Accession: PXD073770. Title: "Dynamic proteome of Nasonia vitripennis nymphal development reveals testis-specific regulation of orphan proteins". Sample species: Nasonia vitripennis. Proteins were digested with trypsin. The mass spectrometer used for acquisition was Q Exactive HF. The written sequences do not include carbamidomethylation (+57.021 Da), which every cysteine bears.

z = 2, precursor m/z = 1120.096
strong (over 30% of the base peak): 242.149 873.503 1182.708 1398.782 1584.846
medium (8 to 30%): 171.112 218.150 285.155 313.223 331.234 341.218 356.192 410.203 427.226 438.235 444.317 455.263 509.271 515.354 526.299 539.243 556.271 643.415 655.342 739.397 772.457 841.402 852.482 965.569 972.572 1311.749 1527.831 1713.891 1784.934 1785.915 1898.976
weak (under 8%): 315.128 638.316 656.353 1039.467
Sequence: VAAVNAEGESEPLVTEQAIIAK - high
Theoretical neutral mass: 2238.1743 Da
Intensity explained: 87%
Cleavages seen: 18 of 21
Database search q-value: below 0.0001
Neutral mass: 2238.177 Da
Marked peaks:
y11 1182.708
y15 1584.846
b3 242.149
y13 1398.782
y8 873.503
y16 1713.891
y3 331.234
y18 1898.976
b2 171.112
y12 1311.749
b5-NH3 438.235
int(AAVN) 356.192
y17 1784.934
b6-NH3 509.271
y3-H2O 313.223
int(AVN) 285.155
y9 972.572
b6 526.299
y2 218.150
y6 643.415
y14 1527.831
b4 341.218
b7 655.342
b9 841.402
y4 444.317
y7 772.457
y5 515.354
b5 455.263
b11-H2O 1039.467
b7-NH3 638.316
int(NAE) 315.128